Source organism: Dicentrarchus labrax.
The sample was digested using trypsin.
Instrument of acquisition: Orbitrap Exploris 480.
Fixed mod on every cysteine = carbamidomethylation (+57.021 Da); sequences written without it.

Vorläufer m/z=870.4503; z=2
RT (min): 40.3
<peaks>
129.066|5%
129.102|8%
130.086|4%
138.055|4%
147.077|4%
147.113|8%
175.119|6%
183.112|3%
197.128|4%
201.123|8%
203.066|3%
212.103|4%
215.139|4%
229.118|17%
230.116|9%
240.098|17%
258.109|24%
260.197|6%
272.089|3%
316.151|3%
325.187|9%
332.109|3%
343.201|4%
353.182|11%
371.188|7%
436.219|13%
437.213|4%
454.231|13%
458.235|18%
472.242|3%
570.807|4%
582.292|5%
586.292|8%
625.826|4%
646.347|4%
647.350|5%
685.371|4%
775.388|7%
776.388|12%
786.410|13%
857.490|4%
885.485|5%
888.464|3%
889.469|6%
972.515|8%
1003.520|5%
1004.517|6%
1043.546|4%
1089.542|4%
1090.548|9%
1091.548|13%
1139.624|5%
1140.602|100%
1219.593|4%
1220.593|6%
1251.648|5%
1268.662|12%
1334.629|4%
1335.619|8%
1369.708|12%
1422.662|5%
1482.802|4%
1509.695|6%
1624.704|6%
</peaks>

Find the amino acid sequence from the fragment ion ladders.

The 2+ precursor ion, m/z 870.4503, has neutral mass 1738.886 Da.

y series, C-terminal end first, starting from the mass of water plus a proton (19.018):
y1 175.119: +156.101 = R
y(n) 458.235: +283.116 = possibly P + W
y(n) 586.292: +128.057 = Q
y(n) 685.371: +99.079 = V
y(n) 786.410: +101.039 = T
y(n) 885.485: +99.075 = V
y(n) 972.515: +87.030 = S
y(n) 1043.546: +71.031 = A
y(n) 1140.602: +97.056 = P
y(n) 1268.662: +128.060 = Q
y(n) 1369.708: +101.046 = T
y(n) 1482.802: +113.094 = L/I
How far from the last y ion to MH+? 257.09 = possibly C(+57.02) + P, or E + Q

The b ladder begins at 1.007 (a proton) and is read from the N-terminus:
b2 258.109: +257.102 = possibly A + W, or C(+57.02) + P, or E + Q
b3 371.188: +113.079 = L/I
b4 472.242: +101.054 = T

Sequence with mass gaps: [gap 257.102]LTQPASVTVQ[gap 283.116]R. Any L could be I.

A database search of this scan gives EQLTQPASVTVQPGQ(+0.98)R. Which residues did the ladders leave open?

257.102: EQ, 257.101 by calculation
283.116: PGQ(+0.98), 283.117 by calculation
The peptide's calculated mass is 1738.885 Da.

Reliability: 95%
Ion assignments:
mz,ion
175.119,y1
458.235,y4
586.292,y5
685.371,y6
786.410,y7
885.485,y8
972.515,y9
1043.546,y10
1140.602,y11
570.807,y11^2+
1268.662,y12
1369.708,y13
1482.802,y14
258.109,b2
371.188,b3
472.242,b4
1251.648,y12-NH3
625.826,y12-H2O^2+
240.098,b2-H2O
353.182,b3-H2O
454.231,b4-H2O
582.292,b5-H2O
230.116,a2
343.201,a3
183.112,int VT-H2O
197.128,int LT-H2O
201.123,int VT
215.139,int LT
325.187,int VQP